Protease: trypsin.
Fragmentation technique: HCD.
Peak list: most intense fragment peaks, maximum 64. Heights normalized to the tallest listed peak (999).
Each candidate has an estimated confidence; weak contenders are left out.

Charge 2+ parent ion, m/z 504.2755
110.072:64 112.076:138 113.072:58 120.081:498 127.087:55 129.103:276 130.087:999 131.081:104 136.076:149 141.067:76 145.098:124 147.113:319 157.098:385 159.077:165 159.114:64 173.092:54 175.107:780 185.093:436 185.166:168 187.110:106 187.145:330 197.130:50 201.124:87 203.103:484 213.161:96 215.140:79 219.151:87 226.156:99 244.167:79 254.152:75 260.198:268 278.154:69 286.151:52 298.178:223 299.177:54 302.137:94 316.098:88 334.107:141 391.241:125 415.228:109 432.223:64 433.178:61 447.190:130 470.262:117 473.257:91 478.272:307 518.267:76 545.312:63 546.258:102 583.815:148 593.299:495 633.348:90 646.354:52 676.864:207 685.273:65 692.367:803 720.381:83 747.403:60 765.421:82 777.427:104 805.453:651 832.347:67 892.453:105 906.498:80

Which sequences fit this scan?
#1 TTLVDSMLK (very strong)

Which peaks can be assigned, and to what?
130.087 [y(1)-NH3], 692.367 [y(6)], 175.107 [a(2)], 805.453 [y(7)], 593.299 [y(5)], 203.103 [b(2)], 185.093 [b(2)-H2O], 187.145 [int(TL-CO)], 147.113 [y(1)], 478.272 [y(4)], 129.103 [y(1)-H2O], 260.198 [y(2)], 298.178 [b(3)-H2O], 185.166 [int(LV-CO)], 334.107 [int(DSM)], 447.190 [int(DSML)], 391.241 [y(3)], 213.161 [int(LV)], 302.137 [int(VDS)], 316.098 [int(DSM-H2O)], 906.498 [y(8)], 215.140 [int(TL)], 433.178 [int(VDSM)], 197.130 [int(TL-H2O)]